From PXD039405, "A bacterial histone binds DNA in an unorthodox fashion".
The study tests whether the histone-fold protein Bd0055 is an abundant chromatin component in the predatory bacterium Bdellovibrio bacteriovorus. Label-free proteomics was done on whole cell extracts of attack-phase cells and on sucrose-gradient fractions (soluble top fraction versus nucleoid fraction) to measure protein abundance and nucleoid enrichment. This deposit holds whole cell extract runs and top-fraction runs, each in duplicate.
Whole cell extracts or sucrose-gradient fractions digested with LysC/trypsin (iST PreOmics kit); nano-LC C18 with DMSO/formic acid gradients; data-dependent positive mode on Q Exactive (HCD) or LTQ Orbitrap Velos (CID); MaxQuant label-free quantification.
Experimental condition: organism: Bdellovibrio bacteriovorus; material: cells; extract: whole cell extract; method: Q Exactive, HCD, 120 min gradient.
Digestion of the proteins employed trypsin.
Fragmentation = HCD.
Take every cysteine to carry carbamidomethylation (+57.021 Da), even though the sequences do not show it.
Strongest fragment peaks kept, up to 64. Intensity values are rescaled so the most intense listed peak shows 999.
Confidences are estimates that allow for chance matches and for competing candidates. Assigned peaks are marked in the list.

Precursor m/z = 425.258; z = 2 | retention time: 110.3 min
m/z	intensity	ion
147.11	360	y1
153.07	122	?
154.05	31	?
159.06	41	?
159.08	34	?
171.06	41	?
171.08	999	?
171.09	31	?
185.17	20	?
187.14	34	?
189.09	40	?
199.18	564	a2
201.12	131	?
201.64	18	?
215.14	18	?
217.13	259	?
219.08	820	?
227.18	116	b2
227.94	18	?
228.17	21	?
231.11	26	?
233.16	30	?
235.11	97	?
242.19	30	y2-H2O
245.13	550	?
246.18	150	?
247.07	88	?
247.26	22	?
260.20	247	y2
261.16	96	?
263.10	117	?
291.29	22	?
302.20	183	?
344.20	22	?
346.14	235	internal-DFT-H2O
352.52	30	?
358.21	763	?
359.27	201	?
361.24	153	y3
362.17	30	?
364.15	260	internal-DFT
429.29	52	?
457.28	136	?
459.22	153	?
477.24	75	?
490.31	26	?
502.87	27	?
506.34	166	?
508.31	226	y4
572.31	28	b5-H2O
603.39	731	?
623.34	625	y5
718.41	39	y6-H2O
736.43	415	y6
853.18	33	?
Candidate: LLDFTLK
Conf.: almost certain
Other contenders: none found
Modifications: none
Intensity explained: 34%
Cleavages seen: 6 of 6
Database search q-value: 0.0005
Protein: Phosphoribosylformylglycinamidine synthase subunit PurL (purL, Q6MIZ0)
Precursor neutral mass: 848.501 Da